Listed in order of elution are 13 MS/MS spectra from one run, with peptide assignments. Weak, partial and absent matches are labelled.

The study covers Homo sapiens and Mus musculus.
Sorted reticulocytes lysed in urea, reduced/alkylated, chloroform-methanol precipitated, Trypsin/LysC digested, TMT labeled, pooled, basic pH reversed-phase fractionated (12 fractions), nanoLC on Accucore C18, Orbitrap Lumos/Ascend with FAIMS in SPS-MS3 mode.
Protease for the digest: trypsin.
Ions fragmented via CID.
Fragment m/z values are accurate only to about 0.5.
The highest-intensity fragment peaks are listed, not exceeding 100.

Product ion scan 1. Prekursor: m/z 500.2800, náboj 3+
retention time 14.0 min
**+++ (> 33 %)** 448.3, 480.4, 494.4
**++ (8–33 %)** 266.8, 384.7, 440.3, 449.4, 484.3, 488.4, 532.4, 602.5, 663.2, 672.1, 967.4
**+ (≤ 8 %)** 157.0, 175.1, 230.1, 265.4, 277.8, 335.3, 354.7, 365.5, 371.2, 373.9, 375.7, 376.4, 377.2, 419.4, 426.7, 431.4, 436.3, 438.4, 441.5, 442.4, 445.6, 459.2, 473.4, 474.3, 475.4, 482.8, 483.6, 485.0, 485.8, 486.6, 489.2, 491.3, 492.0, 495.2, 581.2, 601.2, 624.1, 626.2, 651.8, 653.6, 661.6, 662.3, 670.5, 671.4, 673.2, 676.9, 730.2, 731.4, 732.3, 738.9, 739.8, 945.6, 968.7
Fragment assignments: nothing assigned
Likeliest peptide: no reliable match
Measured neutral mass: 1497.818 Da

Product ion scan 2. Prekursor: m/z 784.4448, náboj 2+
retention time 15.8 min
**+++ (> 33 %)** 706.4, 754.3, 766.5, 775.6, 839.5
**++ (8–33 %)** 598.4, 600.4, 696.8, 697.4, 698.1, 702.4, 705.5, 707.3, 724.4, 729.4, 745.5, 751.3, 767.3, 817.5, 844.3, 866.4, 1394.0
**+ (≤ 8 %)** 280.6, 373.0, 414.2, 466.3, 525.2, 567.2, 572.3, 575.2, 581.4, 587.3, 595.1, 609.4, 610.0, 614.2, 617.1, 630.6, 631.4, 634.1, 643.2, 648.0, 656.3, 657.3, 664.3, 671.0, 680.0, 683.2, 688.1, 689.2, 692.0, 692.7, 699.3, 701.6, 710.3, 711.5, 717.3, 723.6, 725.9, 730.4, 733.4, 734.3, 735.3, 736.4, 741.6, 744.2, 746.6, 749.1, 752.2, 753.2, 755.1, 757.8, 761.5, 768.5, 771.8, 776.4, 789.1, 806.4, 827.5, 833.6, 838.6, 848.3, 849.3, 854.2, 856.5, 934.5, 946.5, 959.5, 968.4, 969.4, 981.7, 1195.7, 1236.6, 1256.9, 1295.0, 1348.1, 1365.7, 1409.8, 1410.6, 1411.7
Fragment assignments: {"600.4": "y_5", "729.4": "y_6 +E", "844.3": "y_7 +D", "587.3": "b_1 +[TMT6plex]-K[TMT6plex]", "724.4": "b_2 +D[Cation:Na]", "839.5": "b_3 +D", "968.4": "b_4 +E", "1195.7": "b_6 +VQ", "598.4": "b_6 2+", "1394.0": "b_8 +VV", "697.4": "b_8 2+", "711.5": "y_6-H2O", "827.5": "y_7-NH3", "706.4": "b_2-H2O", "775.6": "prec-H2O 2+", "730.4": "y_6 M+1", "969.4": "b_4 M+1"}
Likeliest peptide: [TMT6plex]-K[TMT6plex]DDEVQVVR and a sodium ion in place of a proton (+21.982 Da), position not fixed by the fragments (probable)
Measured neutral mass: 1566.875 Da

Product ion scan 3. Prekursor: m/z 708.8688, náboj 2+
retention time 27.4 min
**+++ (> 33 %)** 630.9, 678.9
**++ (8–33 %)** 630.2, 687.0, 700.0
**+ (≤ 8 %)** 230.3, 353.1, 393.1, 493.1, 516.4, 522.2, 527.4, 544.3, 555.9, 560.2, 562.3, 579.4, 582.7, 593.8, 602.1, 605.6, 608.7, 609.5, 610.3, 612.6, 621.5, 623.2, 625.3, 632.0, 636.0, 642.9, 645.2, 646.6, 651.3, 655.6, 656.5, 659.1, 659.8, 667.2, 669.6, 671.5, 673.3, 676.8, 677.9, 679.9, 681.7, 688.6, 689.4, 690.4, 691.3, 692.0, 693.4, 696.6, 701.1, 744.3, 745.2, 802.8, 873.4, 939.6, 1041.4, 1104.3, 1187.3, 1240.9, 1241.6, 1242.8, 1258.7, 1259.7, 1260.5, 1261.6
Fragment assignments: {"630.9": "y_6", "744.3": "y_7 +L", "873.4": "y_8 +E", "544.3": "b_2 +[TMT6plex]-YE[Cation:Na]", "673.3": "b_3 +E", "1242.8": "b_9", "700.0": "prec-H2O 2+", "632.0": "y_6 M+1", "745.2": "y_7 M+1"}
Likeliest peptide: [TMT6plex]-YEELQVTAGR + a sodium ion in place of a proton (+21.982 Da) (site open) (probable)
Measured neutral mass: 1415.723 Da

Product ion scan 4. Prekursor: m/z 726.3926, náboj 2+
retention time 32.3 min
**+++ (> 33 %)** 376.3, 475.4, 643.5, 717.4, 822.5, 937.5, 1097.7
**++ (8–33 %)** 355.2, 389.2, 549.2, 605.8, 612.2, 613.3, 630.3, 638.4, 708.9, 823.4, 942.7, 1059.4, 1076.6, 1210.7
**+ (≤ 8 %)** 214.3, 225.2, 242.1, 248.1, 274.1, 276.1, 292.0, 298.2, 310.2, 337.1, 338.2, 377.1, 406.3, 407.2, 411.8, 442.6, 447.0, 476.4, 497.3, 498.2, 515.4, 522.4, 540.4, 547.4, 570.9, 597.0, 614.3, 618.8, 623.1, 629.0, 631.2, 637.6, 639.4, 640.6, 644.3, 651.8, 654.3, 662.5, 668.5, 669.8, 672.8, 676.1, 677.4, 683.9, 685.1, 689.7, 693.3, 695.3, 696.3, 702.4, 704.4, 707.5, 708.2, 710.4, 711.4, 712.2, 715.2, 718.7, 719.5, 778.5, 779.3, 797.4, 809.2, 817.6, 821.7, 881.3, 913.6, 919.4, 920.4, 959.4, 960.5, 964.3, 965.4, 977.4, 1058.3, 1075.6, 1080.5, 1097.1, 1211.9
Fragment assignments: {"376.3": "y_1 +K[TMT6plex]", "475.4": "y_2 +V", "638.4": "y_3 +Y", "822.5": "y_5 +PS", "411.8": "y_5 2+", "937.5": "y_6 +D", "1097.7": "y_7 +C[Carbamidomethyl]", "549.2": "y_7 2+", "1210.7": "y_8 +I", "605.8": "y_8 2+", "662.5": "y_9 2+ +L", "242.1": "b_2 +QL", "355.2": "b_3 +I", "515.4": "b_4 +C[Carbamidomethyl]", "630.3": "b_5 +D", "977.4": "b_8 +PSY", "1076.6": "b_9 +V", "338.2": "b_3-NH3", "497.3": "b_4-H2O", "612.2": "b_5-H2O", "613.3": "b_5-NH3", "710.4": "b_6-NH3", "797.4": "b_7-NH3", "960.5": "b_8-NH3", "1059.4": "b_9-NH3", "214.3": "a_2", "717.4": "prec-H2O 2+", "377.1": "y_1 M+1", "476.4": "y_2 M+1", "614.3": "b_5-NH3 M+1", "631.2": "b_5 M+1", "639.4": "y_3 M+1", "823.4": "y_5 M+1"}
Likeliest peptide: QLIC[Carbamidomethyl]DPSYVK[TMT6plex] (secure)
Modifications: carbamidomethylation on C4 and a TMT 6/10/11-plex tag on K10; Monoisotopic mass: 1450.7693 Da; Error: +0.9 ppm; Bond coverage: 8 of 9; Measured neutral mass: 1450.771 Da

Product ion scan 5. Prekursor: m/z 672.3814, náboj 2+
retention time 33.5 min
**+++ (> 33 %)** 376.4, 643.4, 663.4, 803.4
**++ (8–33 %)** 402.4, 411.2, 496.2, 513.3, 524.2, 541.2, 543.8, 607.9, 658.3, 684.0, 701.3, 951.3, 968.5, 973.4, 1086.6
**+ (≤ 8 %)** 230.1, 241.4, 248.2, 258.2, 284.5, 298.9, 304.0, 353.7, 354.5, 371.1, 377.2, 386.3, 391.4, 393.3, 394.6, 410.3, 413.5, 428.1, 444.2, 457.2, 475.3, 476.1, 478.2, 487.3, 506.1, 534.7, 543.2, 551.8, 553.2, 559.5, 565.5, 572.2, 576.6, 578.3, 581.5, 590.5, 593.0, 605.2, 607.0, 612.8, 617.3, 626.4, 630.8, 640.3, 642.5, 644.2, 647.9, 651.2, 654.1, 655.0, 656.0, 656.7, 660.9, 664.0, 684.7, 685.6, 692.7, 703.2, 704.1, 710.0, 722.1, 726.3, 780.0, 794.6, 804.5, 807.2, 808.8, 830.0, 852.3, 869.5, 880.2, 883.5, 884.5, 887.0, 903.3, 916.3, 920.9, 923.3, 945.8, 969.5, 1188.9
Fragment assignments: {"376.4": "y_1 +K[TMT6plex]", "475.3": "y_2 +V", "643.4": "y_4 +PA", "803.4": "y_5 +C[Carbamidomethyl]", "402.4": "y_5 2+", "973.4": "y_7 +GI", "1086.6": "y_8 +L", "543.8": "y_8 2+", "258.2": "b_2 +QE", "371.1": "b_3 +L", "428.1": "b_4 +G", "541.2": "b_5 +I", "701.3": "b_6 +C[Carbamidomethyl]", "869.5": "b_8 +PA", "968.5": "b_9 +V", "626.4": "y_4-NH3", "411.2": "b_4-NH3", "524.2": "b_5-NH3", "852.3": "b_8-NH3", "230.1": "a_2", "513.3": "a_5", "663.4": "prec-H2O 2+", "644.2": "y_4 M+1", "804.5": "y_5 M+1", "969.5": "b_9 M+1"}
Likeliest peptide: QELGIC[Carbamidomethyl]PAVK[TMT6plex] (secure)
Modifications: carbamidomethylation on C6 and a TMT 6/10/11-plex tag on K10; Monoisotopic mass: 1342.7482 Da; Error: +0.1 ppm; Bond coverage: 7 of 9; Measured neutral mass: 1342.748 Da

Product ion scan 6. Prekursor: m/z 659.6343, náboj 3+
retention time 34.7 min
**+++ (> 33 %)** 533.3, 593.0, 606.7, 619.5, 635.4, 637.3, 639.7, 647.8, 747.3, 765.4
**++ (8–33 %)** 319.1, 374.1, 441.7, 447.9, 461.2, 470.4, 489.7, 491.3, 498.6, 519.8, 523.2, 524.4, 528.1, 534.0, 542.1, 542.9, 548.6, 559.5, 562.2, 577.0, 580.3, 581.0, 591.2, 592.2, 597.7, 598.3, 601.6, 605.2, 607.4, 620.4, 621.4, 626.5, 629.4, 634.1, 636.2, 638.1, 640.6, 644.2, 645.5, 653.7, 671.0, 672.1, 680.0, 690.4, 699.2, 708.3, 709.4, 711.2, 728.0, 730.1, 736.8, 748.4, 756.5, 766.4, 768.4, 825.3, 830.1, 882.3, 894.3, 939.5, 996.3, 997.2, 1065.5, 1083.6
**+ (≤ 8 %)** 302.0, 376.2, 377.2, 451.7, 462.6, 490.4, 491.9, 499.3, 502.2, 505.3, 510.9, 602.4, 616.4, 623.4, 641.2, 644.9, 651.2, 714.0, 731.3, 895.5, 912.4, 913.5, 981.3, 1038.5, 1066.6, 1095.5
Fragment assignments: {"319.1": "y_3 +GSR", "523.2": "y_5 +GF", "580.3": "y_6 +G", "637.3": "y_7 +G", "708.3": "y_8 +A", "765.4": "y_9 +G", "912.4": "y_10 +F", "981.3": "y_11 +S[Dehydrated]", "491.3": "y_11 2+", "1038.5": "y_12 +G", "519.8": "y_12 2+", "1095.5": "y_13 +G", "577.0": "y_14 2+ +G", "605.2": "y_15 2+ +G", "634.1": "y_16 2+ +G", "714.0": "y_17 2+ +C[Carbamidomethyl]", "377.2": "b_1 +[TMT6plex]-F", "711.2": "b_4 +SSC[Carbamidomethyl]", "768.4": "b_5 +G", "825.3": "b_6 +G", "882.3": "b_7 +G", "939.5": "b_8 +G", "996.3": "b_9 +G", "1065.5": "b_10 +S[Dehydrated]", "533.3": "b_10 2+", "606.7": "b_11 2+ +F", "635.4": "b_12 2+ +G", "671.0": "b_13 2+ +A", "699.2": "b_14 2+ +G", "728.0": "b_15 2+ +G", "756.5": "b_16 2+ +G", "830.1": "b_17 2+ +F", "302.0": "y_3-NH3", "505.3": "y_5-H2O", "562.2": "y_6-H2O", "690.4": "y_8-H2O or b_14-H2O 2+", "747.3": "b_16-H2O 2+ or y_9-H2O", "638.1": "y_7 M+1", "709.4": "y_8 M+1", "766.4": "y_9 M+1", "997.2": "b_9 M+1", "1066.6": "b_10 M+1"}
Likeliest peptide: [TMT6plex]-FSSC[Carbamidomethyl]GGGGGS[Dehydrated]FGAGGGFGSR (probable)
Modifications: a TMT 6/10/11-plex tag on the N-terminus, carbamidomethylation on C4 and dehydration on S10; Monoisotopic mass: 1975.8798 Da; Error: +0.6 ppm; Bond coverage: 16 of 19; Measured neutral mass: 1975.881 Da

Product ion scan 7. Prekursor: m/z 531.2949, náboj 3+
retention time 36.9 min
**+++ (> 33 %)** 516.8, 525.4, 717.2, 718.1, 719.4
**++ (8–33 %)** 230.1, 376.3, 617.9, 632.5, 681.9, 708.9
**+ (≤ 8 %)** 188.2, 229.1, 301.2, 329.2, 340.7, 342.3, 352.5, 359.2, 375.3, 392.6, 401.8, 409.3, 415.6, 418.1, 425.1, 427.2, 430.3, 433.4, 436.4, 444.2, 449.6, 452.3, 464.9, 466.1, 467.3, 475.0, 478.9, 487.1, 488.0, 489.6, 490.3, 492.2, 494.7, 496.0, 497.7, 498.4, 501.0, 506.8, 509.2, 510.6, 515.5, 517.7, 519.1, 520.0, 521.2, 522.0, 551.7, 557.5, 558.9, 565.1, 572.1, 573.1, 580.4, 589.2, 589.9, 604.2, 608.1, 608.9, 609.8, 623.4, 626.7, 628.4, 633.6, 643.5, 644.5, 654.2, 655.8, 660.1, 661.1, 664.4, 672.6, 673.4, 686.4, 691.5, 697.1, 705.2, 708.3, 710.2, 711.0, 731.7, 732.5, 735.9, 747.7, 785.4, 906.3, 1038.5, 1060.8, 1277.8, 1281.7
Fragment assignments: {"376.3": "y_1 +K[TMT6plex]", "433.4": "y_2 +G", "464.9": "y_7 2+", "632.5": "y_10 2+ +SFT", "329.2": "b_1 +[TMT6plex]-V", "608.9": "b_10 2+", "623.4": "y_10-H2O 2+", "522.0": "b_8-H2O 2+", "301.2": "a_1", "525.4": "prec-H2O 3+"}
Likeliest peptide: [TMT6plex]-VSFTGSTEVGK[TMT6plex] + a sodium ion in place of a proton (+21.982 Da) (site open) (uncertain)
Measured neutral mass: 1590.863 Da

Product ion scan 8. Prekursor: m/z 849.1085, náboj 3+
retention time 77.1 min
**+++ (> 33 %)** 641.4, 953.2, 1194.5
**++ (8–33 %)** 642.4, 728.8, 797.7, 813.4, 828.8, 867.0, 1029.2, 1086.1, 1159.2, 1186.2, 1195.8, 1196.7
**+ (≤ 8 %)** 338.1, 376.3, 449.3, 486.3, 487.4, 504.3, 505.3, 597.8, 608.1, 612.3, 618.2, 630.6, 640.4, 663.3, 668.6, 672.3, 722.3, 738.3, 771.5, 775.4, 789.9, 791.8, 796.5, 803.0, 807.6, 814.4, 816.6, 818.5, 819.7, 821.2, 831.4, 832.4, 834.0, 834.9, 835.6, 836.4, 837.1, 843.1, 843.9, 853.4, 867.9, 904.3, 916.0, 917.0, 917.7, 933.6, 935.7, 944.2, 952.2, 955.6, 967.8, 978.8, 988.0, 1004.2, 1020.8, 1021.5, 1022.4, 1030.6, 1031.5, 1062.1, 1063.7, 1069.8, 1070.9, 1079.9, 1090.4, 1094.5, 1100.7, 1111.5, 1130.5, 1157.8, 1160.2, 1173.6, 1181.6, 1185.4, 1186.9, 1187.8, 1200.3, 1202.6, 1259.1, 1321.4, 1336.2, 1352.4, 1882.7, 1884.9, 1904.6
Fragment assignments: {"376.3": "y_1 +K[TMT6plex]", "504.3": "y_2 +Q", "641.4": "y_3 +H", "813.4": "y_5 +GD", "1111.5": "y_7 +FE[Cation:Na]", "1029.2": "y_16 2+", "775.4": "b_6", "933.6": "b_8 +AS", "867.0": "b_14 2+", "953.2": "b_16 2+ +GD", "1021.5": "b_17 2+ +H", "486.3": "y_2-H2O", "1094.5": "y_7-NH3", "797.7": "y_11-H2O 2+", "505.3": "y_2 M+1", "642.4": "y_3 M+1", "814.4": "y_5 M+1"}
Likeliest peptide: [TMT6plex]-GTTGTQASFLQLFEGDHQK[TMT6plex] with a sodium ion in place of a proton (+21.982 Da); the site is not settled (probable)
Measured neutral mass: 2544.304 Da

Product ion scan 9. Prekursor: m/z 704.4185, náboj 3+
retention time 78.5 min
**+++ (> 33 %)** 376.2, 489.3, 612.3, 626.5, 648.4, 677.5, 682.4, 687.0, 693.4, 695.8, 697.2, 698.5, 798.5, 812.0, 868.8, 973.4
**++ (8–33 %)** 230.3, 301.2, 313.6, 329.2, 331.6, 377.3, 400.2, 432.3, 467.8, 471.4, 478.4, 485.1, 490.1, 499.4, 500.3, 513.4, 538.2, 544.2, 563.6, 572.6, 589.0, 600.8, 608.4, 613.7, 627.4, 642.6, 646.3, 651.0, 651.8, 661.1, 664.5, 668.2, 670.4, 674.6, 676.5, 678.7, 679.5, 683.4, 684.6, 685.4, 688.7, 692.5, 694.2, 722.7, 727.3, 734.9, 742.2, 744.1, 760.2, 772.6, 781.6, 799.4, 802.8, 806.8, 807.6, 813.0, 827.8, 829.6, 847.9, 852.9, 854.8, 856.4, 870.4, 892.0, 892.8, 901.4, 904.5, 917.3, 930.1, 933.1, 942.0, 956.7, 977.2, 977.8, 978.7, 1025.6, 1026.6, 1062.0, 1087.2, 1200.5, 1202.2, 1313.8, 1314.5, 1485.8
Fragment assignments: {"376.2": "y_1 +K[TMT6plex]", "489.3": "y_2 +L", "626.5": "y_3 +H", "697.2": "y_4 +A", "798.5": "y_5 +T", "1025.6": "y_8 +GGL", "513.4": "y_8 2+", "670.4": "y_12 2+", "806.8": "y_14 2+ +IC[Carbamidomethyl]", "856.4": "y_15 2+ +V", "892.0": "y_16 2+ +A", "329.2": "b_1 +[TMT6plex]-V", "400.2": "b_2 +A", "499.4": "b_3 +V", "612.3": "b_4 +I", "772.6": "b_5 +C[Carbamidomethyl]", "829.6": "b_6 +G", "973.4": "b_8 +SG", "572.6": "b_10 2+ +LG", "1200.5": "b_11 +G", "600.8": "b_11 2+", "1313.8": "b_12 +L", "1485.8": "b_14 +TA", "812.0": "b_15 2+ +H", "868.8": "b_16 2+ +L", "608.4": "y_3-H2O", "679.5": "y_4-H2O", "648.4": "b_12-H2O 2+", "301.2": "a_1", "471.4": "a_3 or y_2-H2O", "698.5": "prec-H2O 3+", "377.3": "y_1 M+1", "500.3": "b_3 M+1", "627.4": "y_3 M+1", "799.4": "y_5 M+1"}
Likeliest peptide: [TMT6plex]-VAVIC[Carbamidomethyl]GSGLGGLTAHLK[TMT6plex] (secure)
Modifications: a TMT 6/10/11-plex tag on the N-terminus, carbamidomethylation on C5 and a TMT 6/10/11-plex tag on K17; Monoisotopic mass: 2110.2338 Da; Error: -0.1 ppm; Bond coverage: 15 of 16; Measured neutral mass: 2110.234 Da

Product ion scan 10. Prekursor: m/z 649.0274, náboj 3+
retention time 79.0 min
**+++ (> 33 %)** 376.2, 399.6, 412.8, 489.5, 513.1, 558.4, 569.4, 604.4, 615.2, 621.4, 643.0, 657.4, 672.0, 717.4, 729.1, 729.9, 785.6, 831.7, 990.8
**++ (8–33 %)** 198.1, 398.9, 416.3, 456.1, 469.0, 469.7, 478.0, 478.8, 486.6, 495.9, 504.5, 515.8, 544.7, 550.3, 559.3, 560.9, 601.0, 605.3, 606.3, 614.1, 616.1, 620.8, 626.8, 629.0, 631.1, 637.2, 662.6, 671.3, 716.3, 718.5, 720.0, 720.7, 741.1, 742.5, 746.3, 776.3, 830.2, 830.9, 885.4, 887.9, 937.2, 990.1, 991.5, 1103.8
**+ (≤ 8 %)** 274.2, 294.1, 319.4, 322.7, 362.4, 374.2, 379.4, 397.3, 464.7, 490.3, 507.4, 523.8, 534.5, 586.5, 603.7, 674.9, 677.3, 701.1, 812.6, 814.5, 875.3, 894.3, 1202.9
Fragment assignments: {"376.2": "y_1 +K[TMT6plex]", "489.5": "y_2 +I", "604.4": "y_3 +D", "717.4": "y_4 +L", "990.8": "y_6 +C[Carbamidomethyl]L", "495.9": "y_6 2+", "1103.8": "y_7 +L", "416.3": "b_2 +[TMT6plex]-AN[Deamidated]", "558.4": "b_8 2+", "615.2": "b_9 2+ +L", "729.1": "b_11 2+ +LD", "785.6": "b_12 2+ +I", "812.6": "y_5-H2O", "412.8": "b_6-H2O 2+", "720.0": "b_11-H2O 2+", "662.6": "b_10-H2O 2+ or y_9-H2O 2+", "671.3": "b_10 2+ or y_9 2+", "643.0": "prec-H2O 3+", "490.3": "y_2 M+1", "605.3": "y_3 M+1", "718.5": "y_4 M+1"}
Likeliest peptide: [TMT6plex]-AN[Deamidated]GMHTLC[Carbamidomethyl]LLDIK[TMT6plex] (probable)
Modifications: a TMT 6/10/11-plex tag on the N-terminus, deamidation on N2, carbamidomethylation on C8 and a TMT 6/10/11-plex tag on K13; Monoisotopic mass: 1944.0578 Da; Error: +1.3 ppm; Bond coverage: 8 of 12; Measured neutral mass: 1944.060 Da

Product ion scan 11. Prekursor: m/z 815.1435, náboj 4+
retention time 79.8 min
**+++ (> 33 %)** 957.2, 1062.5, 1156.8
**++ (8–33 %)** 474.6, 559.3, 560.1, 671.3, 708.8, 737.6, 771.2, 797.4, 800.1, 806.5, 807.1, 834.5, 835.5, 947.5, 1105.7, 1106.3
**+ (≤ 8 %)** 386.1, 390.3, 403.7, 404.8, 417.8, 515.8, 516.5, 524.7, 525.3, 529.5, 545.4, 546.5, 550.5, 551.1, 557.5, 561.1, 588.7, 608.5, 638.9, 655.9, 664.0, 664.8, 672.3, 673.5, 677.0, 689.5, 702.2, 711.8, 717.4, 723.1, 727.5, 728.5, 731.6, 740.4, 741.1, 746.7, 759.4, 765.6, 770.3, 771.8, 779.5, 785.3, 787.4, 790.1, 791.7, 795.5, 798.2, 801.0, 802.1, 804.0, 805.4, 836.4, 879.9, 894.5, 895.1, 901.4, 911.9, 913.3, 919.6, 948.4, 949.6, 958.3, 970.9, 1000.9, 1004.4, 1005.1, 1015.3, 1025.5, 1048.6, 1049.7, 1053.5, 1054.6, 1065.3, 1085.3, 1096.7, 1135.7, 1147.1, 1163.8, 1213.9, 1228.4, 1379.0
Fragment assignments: {"560.1": "y_5", "1004.4": "y_9", "779.5": "y_14 2+", "957.2": "y_17 2+ +PEE", "1105.7": "y_20 2+ +SPL", "671.3": "b_4", "834.5": "b_5 +Y", "947.5": "b_6 +L", "1048.6": "b_7 +T", "1135.7": "b_8 +S", "806.5": "a_5", "561.1": "y_5 M+1", "672.3": "b_4 M+1", "835.5": "b_5 M+1", "948.4": "b_6 M+1"}
Likeliest peptide: [TMT6plex]-VLDNYLTSPLPEEVDETSAEDEGISQR, carrying a sodium ion in place of a proton (+21.982 Da) at an undetermined site (probable)
Measured neutral mass: 3256.545 Da

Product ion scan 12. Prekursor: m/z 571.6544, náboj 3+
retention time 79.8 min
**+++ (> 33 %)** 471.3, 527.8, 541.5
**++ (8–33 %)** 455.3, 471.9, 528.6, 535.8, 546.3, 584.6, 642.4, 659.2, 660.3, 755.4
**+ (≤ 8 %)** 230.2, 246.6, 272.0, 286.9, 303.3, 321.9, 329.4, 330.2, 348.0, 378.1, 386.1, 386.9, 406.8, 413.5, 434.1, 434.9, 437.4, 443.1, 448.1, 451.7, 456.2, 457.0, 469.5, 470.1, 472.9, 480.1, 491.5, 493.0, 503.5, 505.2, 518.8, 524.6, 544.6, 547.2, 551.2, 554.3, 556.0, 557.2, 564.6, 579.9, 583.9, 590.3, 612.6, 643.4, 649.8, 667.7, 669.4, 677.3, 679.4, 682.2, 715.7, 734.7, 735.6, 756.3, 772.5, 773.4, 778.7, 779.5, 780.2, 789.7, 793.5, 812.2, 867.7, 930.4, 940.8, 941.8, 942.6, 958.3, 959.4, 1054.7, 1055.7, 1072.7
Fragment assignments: nothing assigned
Likeliest peptide: unidentified
Measured neutral mass: 1711.941 Da

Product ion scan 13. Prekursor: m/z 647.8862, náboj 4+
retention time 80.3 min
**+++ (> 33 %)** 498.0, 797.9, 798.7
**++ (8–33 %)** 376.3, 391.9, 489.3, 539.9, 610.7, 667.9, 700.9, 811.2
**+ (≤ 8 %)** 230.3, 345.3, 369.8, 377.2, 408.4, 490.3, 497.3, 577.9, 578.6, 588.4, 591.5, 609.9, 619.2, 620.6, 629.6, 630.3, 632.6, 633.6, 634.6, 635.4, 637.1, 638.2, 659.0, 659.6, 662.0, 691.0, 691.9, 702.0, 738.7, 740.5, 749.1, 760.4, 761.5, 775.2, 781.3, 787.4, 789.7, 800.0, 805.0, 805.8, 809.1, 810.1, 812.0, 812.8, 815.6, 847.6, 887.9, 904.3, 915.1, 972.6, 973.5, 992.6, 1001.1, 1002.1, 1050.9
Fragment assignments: {"376.3": "y_1 +K[TMT6plex]", "489.3": "y_2 +L", "588.4": "y_3 +V", "760.4": "y_5 +TA", "498.0": "y_7 2+ +PD[Cation:Na]", "345.3": "b_1 +[TMT6plex]-D", "408.4": "b_3 2+ +IK[TMT6plex]", "577.9": "b_6 2+ +PQN", "634.6": "b_7 2+ +L", "691.0": "b_8 2+ +L", "740.5": "b_9 2+ +V", "797.9": "b_10 2+ +D", "1001.1": "b_14 2+", "377.2": "y_1 M+1", "490.3": "y_2 M+1", "761.5": "y_5 M+1"}
Likeliest peptide: [TMT6plex]-DIK[TMT6plex]PQNLLVDPDTAVLK[TMT6plex] + a sodium ion in place of a proton (+21.982 Da) (site open) (probable)
Measured neutral mass: 2587.516 Da